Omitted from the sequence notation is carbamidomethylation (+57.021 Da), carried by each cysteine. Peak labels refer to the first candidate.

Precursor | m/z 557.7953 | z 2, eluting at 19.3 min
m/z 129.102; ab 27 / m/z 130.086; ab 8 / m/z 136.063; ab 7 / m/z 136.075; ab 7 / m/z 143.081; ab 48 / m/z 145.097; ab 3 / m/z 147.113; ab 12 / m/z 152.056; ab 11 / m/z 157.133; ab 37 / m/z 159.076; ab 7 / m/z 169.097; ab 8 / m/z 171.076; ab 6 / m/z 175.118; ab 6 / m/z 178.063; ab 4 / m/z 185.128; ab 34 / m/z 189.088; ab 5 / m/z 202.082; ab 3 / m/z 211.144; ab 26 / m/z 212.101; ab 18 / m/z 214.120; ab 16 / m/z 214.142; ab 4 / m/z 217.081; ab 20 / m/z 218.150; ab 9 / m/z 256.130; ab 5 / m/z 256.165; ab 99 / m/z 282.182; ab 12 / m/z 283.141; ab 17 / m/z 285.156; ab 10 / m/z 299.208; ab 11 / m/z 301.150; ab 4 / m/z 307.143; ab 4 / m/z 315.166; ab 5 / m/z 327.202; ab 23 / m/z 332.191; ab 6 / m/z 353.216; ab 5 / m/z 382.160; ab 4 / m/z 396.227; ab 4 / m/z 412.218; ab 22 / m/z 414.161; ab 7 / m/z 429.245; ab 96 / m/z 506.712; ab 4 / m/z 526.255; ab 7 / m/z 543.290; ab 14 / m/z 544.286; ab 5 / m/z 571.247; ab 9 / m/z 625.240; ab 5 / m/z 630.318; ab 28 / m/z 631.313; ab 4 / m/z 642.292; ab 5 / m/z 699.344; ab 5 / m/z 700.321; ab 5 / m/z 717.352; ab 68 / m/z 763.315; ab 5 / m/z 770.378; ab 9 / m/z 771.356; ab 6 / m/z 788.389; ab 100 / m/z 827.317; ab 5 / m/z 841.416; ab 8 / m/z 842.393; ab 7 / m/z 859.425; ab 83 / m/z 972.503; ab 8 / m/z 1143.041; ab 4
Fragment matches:
  147.11 y1+ +K
  218.15 y2+ +A
  332.19 y3+ +N
  429.25 y4+ +P
  543.29 y5+ +N
  630.32 y6+ +S
  717.35 y7+ +S
  788.39 y8+ +A
  859.43 y9+ +A
  972.50 y10+ +L
  143.08 b2+ +AA
  256.17 b3+ +L
  327.20 b4+ +A
  129.10 y1-H2O+
  130.09 y1-NH3+
  315.17 y3-NH3+
  412.22 y4-NH3+
  526.26 y5-NH3+
  699.34 y7-H2O+
  700.32 y7-NH3+
  770.38 y8-H2O+
  771.36 y8-NH3+
  841.42 y9-H2O+
  842.39 y9-NH3+
  299.21 a4+
  157.13 internal-AL-CO
  159.08 internal-AS
  185.13 internal-AL
  202.08 internal-SN
  212.10 internal-NP
  283.14 internal-PNA
Best candidate: AALAASSNPNAK (prob. 99%)
Modifications: none | Formula: C46H79N15O17 | Error: -1.6 ppm | Share of listed intensity explained: 79% | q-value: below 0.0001 | From protein: Carboxymethylenebutenolidase (Dienelactone hydrolase) (Rmet_2622, Q1LK27) | Position in protein: 236-247 | Measured neutral mass: 1113.576 Da | Residues whose order the peaks leave open: none

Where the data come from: The sample material stems from Cupriavidus metallidurans CH34. The enzyme used for digestion was trypsin. Recorded with HCD fragmentation (instrument: Orbitrap Exploris 480).